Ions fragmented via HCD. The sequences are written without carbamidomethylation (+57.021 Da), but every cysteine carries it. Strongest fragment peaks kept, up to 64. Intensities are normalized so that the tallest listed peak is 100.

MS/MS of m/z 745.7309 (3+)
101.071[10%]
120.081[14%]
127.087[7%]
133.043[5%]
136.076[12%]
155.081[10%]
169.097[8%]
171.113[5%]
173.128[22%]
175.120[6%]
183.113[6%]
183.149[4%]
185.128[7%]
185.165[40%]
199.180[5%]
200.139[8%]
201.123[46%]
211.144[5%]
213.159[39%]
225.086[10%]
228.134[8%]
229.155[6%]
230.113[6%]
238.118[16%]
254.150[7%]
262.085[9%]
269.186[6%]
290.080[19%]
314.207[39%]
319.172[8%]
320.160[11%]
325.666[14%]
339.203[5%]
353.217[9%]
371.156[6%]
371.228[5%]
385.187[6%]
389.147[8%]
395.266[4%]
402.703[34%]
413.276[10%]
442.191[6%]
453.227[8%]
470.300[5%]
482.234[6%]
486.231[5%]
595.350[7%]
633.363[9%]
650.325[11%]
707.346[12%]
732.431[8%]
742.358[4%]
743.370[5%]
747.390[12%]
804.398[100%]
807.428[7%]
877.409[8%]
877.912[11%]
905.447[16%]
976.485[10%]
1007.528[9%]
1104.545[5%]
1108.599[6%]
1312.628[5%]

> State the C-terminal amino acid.
That is arginine (R).

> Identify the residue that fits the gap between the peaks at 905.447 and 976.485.
The separation is 71.038, consistent with alanine (A) at residue mass 71.037.

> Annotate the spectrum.
175.120: y1 +R, 319.172: y3 +SG, 482.234: y4 +Y, 650.325: y6 +PA, 325.666: y6++, 707.346: y7 +G, 804.398: y8 +P, 402.703: y8++, 905.447: y9 +T, 453.227: y9++, 976.485: y10 +A, 1104.545: y11 +Q, 201.123: b2 +SL, 314.207: b3 +I, 413.276: b4 +V, 470.300: b5 +G, 633.363: b6 +Y, 732.431: b7 +V, 743.370: y15-H2O++, 183.113: b2-H2O, 395.266: b4-H2O, 173.128: a2, 127.087: int. PG-CO, 155.081: int. PG, 169.097: int. PA, 171.113: int. IG, 185.165: int. IV-CO, 213.159: int. IV, 230.113: int. TQ, 320.160: int. VGY, 371.228: int. VIGT, 486.231: int. PGPAY, 101.071: Q immonium, 136.076: Y immonium

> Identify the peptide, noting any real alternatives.
SLIVGYVIGTQQATPGPAYSGR [near certain]

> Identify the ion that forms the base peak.
m/z 804.398 is labelled y8, which refers to the last 8 residues (PGPAYSGR), charge 1+.

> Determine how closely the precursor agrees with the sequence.
Theory gives m/z 745.7305; the error is then +0.6 ppm.